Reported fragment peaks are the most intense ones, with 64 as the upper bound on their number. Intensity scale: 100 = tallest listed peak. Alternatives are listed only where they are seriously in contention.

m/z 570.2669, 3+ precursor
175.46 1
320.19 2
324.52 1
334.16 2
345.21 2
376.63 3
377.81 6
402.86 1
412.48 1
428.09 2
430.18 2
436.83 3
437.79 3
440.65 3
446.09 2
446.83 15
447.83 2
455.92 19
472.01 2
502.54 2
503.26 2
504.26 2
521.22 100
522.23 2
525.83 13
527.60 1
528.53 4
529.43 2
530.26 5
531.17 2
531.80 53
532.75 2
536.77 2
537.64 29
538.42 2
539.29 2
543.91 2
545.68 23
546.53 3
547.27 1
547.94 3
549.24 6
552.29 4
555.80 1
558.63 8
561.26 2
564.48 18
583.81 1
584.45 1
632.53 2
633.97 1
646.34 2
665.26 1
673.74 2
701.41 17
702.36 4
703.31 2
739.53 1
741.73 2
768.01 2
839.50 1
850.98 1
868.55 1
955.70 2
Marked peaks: 503.26: y5, 701.41: y7 +PT, 345.21: b1 +(tmt)-D, 530.26: b3 +QG, 334.16: b4^2+ +H, 377.81: b5^2+ +S, 632.53: b10^2+, 768.01: b13^2+ +SLA, 455.92: b7-H3PO4^2+ or y13^3+, 537.64: precursor-H3PO4^3+, 564.48: precursor-H2O^3+, 531.17: b3 isotope, 702.36: y7 isotope
Rank 1: (tmt)-DQGHSSS(ph)PTGSLAR 80%; or (tmt)-DQGHSS(ph)SPTGSLAR 15%
Localization is not certain.
Measured neutral mass: 1707.779 Da

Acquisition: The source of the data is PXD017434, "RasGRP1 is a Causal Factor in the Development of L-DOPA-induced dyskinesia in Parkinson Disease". Sampled organism(s): Mus musculus. The enzyme used for digestion was trypsin. Measured on Orbitrap Fusion (CID). Fragment tolerance: 0.5 m/z.